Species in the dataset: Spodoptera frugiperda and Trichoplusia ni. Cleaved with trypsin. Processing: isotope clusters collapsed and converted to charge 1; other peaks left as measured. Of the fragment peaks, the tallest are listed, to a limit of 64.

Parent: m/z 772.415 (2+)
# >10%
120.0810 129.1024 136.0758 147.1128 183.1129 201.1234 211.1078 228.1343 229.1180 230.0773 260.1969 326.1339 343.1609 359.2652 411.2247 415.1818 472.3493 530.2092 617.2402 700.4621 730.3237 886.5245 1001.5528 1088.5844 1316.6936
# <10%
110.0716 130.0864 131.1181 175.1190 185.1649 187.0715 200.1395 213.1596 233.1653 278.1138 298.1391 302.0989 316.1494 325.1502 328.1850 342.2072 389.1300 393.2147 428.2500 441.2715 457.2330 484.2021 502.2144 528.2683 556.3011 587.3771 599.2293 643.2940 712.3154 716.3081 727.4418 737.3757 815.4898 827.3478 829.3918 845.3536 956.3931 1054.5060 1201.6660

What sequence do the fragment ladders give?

Charge 2+ and m/z 772.415 put the neutral mass of the precursor at 1542.815 Da.

From a start of water plus a proton (19.018), the y ions read from the C-terminal end:
y1 147.1128: +128.0950 = K
y2 260.1969: +113.0841 = L/I
y3 359.2652: +99.0683 = V
y4 472.3493: +113.0841 = L/I
y5 587.3771: +115.0278 = D
y6 700.4621: +113.0850 = L/I
y7 815.4898: +115.0277 = D
y8 886.5245: +71.0347 = A
y9 1001.5528: +115.0283 = D
y10 1088.5844: +87.0316 = S
y11 1201.6660: +113.0816 = L/I
y12 1316.6936: +115.0276 = D
From: last y ion; to: whole peptide (MH+); difference: 227.13 = a gap consistent with A + R, or L/I + N, or Q + V

b-ion series, N-terminus onward, starting at 1.007 (a proton):
b2 228.1343: +227.1270 = a gap consistent with A + R, or L/I + N, or Q + V
b3 343.1609: +115.0266 = D

So far the sequence reads {227.1270}DLSDADLDLVLK, with masses in place of the unread parts. L is written for L/I.

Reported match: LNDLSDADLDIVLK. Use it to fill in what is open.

The gap of 227.1270 is LN, calculated 227.127.
Calculated mass 1542.814 Da; observed 1542.815 Da.

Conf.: almost certain, 99%
Ion assignments: 129.1024 -> y1-H2O | 130.0864 -> y1-NH3 | 147.1128 -> y1 | 183.1129 -> internal-LS-H2O | 185.1649 -> internal-IV-CO | 187.0715 -> internal-DA | 200.1395 -> a2 | 201.1234 -> internal-LS | 211.1078 -> b2-NH3 | 213.1596 -> internal-IV | 228.1343 -> b2 | 229.1180 -> internal-DL | 230.0773 -> internal-ND | 260.1969 -> y2 | 298.1391 -> internal-DLS-H2O | 302.0989 -> internal-DAD | 316.1494 -> internal-DLS | 325.1502 -> b3-H2O | 326.1339 -> b3-NH3 | 328.1850 -> internal-DIV | 343.1609 -> b3 | 359.2652 -> y3 | 389.1300 -> internal-SDAD | 415.1818 -> internal-DADL | 441.2715 -> internal-LDIV | 457.2330 -> internal-DLDI | 472.3493 -> y4 | 587.3771 -> y5 | 700.4621 -> y6 | 712.3154 -> b7-NH3 | 815.4898 -> y7 | 827.3478 -> b8-NH3 | 886.5245 -> y8 | 1001.5528 -> y9 | 1088.5844 -> y10 | 1201.6660 -> y11 | 1316.6936 -> y12